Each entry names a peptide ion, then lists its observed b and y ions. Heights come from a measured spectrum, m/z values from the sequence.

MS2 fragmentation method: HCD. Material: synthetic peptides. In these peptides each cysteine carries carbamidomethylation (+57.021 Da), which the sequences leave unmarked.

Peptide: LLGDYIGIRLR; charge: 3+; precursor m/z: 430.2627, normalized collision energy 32
175.119,80(y(1)) 227.175,40(b(2)) 288.203,20(y(2)) 307.708,20(y(5)^2+) 364.250,30(y(6)^2+)
445.782,590(y(7)^2+) 503.296,50(y(8)^2+) 531.806,1000(y(9)^2+) 588.348,450(y(10)^2+) 614.410,60(y(5))
727.494,20(y(6))

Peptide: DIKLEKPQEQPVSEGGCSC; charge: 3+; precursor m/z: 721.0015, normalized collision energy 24
179.048,980(y(1)) 229.118,40(b(2)) 266.081,1000(y(2)) 357.213,30(b(3)) 426.111,160(y(3))
470.297,70(b(4)) 483.133,50(y(4)) 540.154,160(y(5)) 541.298,30(b(9)^2+) 599.340,160(b(5))
605.327,270(b(10)^2+) 653.854,50(b(11)^2+) 669.197,80(y(6)) 703.388,560(b(12)^2+) 727.435,70(b(6))
746.904,160(b(13)^2+) 756.229,250(y(7)) 811.425,330(b(14)^2+) 839.936,160(b(15)^2+) 868.447,420(b(16)^2+)
948.462,590(b(17)^2+) 952.350,150(y(9)) 952.546,20(b(8)) 966.943,20(y(17)^2+) 991.978,430(b(18)^2+)
1081.589,30(b(9)) 1209.647,100(b(10)) 1405.769,40(b(12))

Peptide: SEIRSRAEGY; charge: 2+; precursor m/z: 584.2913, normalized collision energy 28
182.081,40(y(1)) 217.082,50(b(2)) 239.103,70(y(2)) 365.204,30(b(6)^2+) 400.722,30(b(7)^2+)
465.244,210(b(8)^2+) 476.254,1000(y(8)^2+) 486.267,20(b(4)) 493.754,30(b(9)^2+) 682.315,50(y(6))

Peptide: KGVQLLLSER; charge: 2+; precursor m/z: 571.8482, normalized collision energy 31
175.119,210(y(1)) 186.124,80(b(2)) 285.192,170(b(3)) 304.162,30(y(2)) 391.194,180(y(3))
413.251,30(b(4)) 504.278,290(y(4)) 526.335,90(b(5)) 617.362,430(y(5)) 639.419,90(b(6))
730.446,490(y(6)) 752.503,70(b(7)) 839.535,30(b(8)) 858.504,570(y(7)) 957.573,240(y(8))
968.578,70(b(9)) 1014.594,1000(y(9))

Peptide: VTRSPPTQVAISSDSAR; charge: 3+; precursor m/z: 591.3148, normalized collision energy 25
175.119,20(y(1)) 201.123,30(b(2)) 271.158,20(b(5)^2+) 319.685,30(b(6)^2+) 333.188,60(y(3))
357.224,20(b(3)) 368.185,70(y(7)^2+) 370.208,30(b(7)^2+) 403.704,20(y(8)^2+) 434.238,500(b(8)^2+)
444.257,20(b(4)) 448.215,90(y(4)) 453.238,30(y(9)^2+) 483.772,660(b(9)^2+) 519.291,630(b(10)^2+)
535.247,330(y(5)) 575.833,120(b(11)^2+) 619.349,80(b(12)^2+) 622.279,1000(y(6)) 735.363,690(y(7))
739.410,80(b(7)) 786.410,10(y(15)^2+) 806.400,610(y(8)) 867.468,310(b(8)) 905.469,160(y(9))
966.537,90(b(9)) 1033.527,10(y(10)) 1037.574,140(b(10))

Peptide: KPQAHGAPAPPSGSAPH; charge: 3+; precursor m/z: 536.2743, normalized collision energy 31
156.077,80(y(1)) 253.130,140(y(2)) 281.658,10(b(5)^2+) 310.169,60(b(6)^2+) 324.167,10(y(3))
326.656,100(y(7)^2+) 345.688,190(b(7)^2+) 375.182,1000(y(8)^2+) 394.214,120(b(8)^2+) 429.733,270(b(9)^2+)
459.227,40(y(10)^2+) 468.220,30(y(5)) 478.259,70(b(10)^2+) 555.252,50(y(6)) 619.331,10(b(6))
652.305,270(y(7)) 690.368,240(b(7)) 739.860,10(y(16)^2+) 749.358,220(y(8)) 820.395,20(y(9))
858.458,290(b(9)) 917.448,30(y(10))

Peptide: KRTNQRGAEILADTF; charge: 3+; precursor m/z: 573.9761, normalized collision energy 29
166.086,410(y(1)) 267.134,200(y(2)) 521.281,100(b(9)^2+) 577.823,240(b(10)^2+) 634.365,390(b(11)^2+)
669.884,400(b(12)^2+) 727.397,1000(b(13)^2+) 777.921,280(b(14)^2+)

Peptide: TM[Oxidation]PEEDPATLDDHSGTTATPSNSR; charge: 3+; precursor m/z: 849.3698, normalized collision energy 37
175.119,120(y(1)) 249.090,630(b(2)) 262.151,90(y(2)) 376.194,40(y(3)) 463.226,60(y(4))
475.186,30(b(4)) 560.279,1000(y(5)) 604.228,10(b(5)) 608.289,110(y(12)^2+) 661.326,310(y(6))
665.803,50(y(13)^2+) 723.316,80(y(14)^2+) 732.363,310(y(7)) 779.858,70(y(15)^2+) 830.382,160(y(16)^2+)
833.411,270(y(8)) 865.901,50(y(17)^2+) 914.427,590(y(18)^2+) 934.459,150(y(9)) 971.940,60(y(19)^2+)
991.480,580(y(10)) 1036.462,50(y(20)^2+) 1078.512,720(y(11)) 1100.983,40(y(21)^2+) 1101.477,40(b(10))
1149.510,100(y(22)^2+) 1215.571,440(y(12)) 1330.598,200(y(13)) 1445.625,210(y(14)) 1558.709,110(y(15))
1659.757,70(y(16)) 1730.794,20(y(17)) 1827.847,80(y(18))

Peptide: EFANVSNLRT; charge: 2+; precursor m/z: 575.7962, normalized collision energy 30
120.066,50(y(1)) 276.167,90(y(2)) 277.118,200(b(2)) 348.155,40(b(3)) 389.251,70(y(3))
402.222,10(y(7)^2+) 462.198,40(b(4)) 503.294,190(y(4)) 511.275,10(y(9)^2+) 561.267,30(b(5))
590.326,1000(y(5)) 689.394,320(y(6)) 803.437,360(y(7)) 874.474,440(y(8)) 1021.543,10(y(9))

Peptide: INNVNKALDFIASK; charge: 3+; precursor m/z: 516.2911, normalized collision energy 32
147.113,170(y(1)) 228.134,330(b(2)) 234.145,390(y(2)) 305.182,480(y(3)) 342.177,100(b(3))
418.266,200(y(4)) 441.246,50(b(4)) 496.792,80(y(9)^2+) 553.814,230(y(10)^2+) 555.289,10(b(5))
565.334,350(y(5)) 603.348,160(y(11)^2+) 660.370,510(y(12)^2+) 680.361,540(y(6)) 683.383,30(b(6))
717.391,1000(y(13)^2+) 754.421,160(b(7)) 793.445,390(y(7)) 864.483,540(y(8)) 982.532,40(b(9))
992.578,130(y(9)) 1106.620,250(y(10)) 1129.600,40(b(10)) 1205.689,30(y(11))

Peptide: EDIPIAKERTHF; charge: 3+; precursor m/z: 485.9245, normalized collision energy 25
166.086,40(y(1)) 245.077,110(b(2)) 358.161,10(b(3)) 409.219,20(y(6)^2+) 444.738,90(y(7)^2+)
501.280,80(y(8)^2+) 549.806,1000(y(9)^2+) 606.348,90(y(10)^2+) 645.844,20(b(11)^2+) 663.862,30(y(11)^2+)
689.337,10(y(5)) 888.469,30(y(7))

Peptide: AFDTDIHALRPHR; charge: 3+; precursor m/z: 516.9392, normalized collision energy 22
175.119,20(y(1)) 219.113,180(b(2)) 334.140,50(b(3)) 375.230,20(y(6)^2+) 435.187,10(b(4))
443.760,30(y(7)^2+) 500.302,70(y(8)^2+) 557.815,90(y(9)^2+) 608.339,220(y(10)^2+) 665.852,1000(y(11)^2+)
687.849,10(b(12)^2+) 739.387,70(y(12)^2+)

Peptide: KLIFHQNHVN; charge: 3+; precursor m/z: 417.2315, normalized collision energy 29
133.061,1000(y(1)) 232.129,280(y(2)) 242.186,60(b(2)) 306.148,20(y(5)^2+) 320.202,80(b(5)^2+)
355.270,60(b(3)) 369.188,100(y(3)) 374.678,190(y(6)^2+) 384.232,40(b(6)^2+) 441.253,50(b(7)^2+)
448.212,310(y(7)^2+) 483.231,100(y(4)) 502.339,110(b(4)) 504.754,350(y(8)^2+) 509.783,700(b(8)^2+)
559.317,80(b(9)^2+) 561.296,520(y(9)^2+) 611.290,140(y(5)) 639.398,60(b(5)) 748.349,110(y(6))
767.456,10(b(6)) 881.499,60(b(7)) 895.417,100(y(7)) 1018.558,30(b(8))